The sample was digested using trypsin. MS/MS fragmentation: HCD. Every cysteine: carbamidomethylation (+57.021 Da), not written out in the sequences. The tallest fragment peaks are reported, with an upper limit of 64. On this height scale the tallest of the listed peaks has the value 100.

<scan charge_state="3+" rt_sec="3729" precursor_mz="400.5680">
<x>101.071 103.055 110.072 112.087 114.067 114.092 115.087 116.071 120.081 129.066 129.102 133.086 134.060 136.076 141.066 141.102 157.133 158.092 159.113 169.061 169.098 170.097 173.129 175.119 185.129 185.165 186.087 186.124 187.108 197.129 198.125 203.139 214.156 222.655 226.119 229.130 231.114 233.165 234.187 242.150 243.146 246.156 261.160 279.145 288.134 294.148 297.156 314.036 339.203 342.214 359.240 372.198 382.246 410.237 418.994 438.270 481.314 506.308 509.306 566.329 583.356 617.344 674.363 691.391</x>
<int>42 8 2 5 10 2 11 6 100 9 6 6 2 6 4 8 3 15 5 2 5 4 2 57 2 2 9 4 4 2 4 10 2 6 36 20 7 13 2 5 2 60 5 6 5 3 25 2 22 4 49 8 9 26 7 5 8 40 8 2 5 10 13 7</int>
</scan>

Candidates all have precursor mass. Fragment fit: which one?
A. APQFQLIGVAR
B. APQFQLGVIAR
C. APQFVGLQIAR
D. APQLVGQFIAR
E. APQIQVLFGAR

Answer D: APQLVGQFIAR. A count of matched b and y ions gives 4 for A, 5 for B, 5 for C, 10 for D and 5 for E.

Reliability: secure
Ions assigned: 175.119 y1, 246.156 y2, 359.240 y3, 506.308 y4, 691.391 y6, 169.098 b2, 297.156 b3, 410.237 b4, 509.306 b5, 566.329 b6, 158.092 y1-NH3, 229.130 y2-NH3, 342.214 y3-NH3, 617.344 y5-NH3, 674.363 y6-NH3, 279.145 b3-H2O, 141.102 a2, 382.246 a4, 481.314 a5, 157.133 IA-CO internal, 185.129 IA internal, 186.087 GQ internal, 198.125 PQ-CO internal, 214.156 QL-CO internal, 226.119 PQ internal, 233.165 FI-CO internal, 242.150 QL internal, 261.160 FI internal, 339.203 PQL internal, 438.270 PQLV internal, 101.071 imm Q, 112.087 imm R-NH3, 120.081 imm F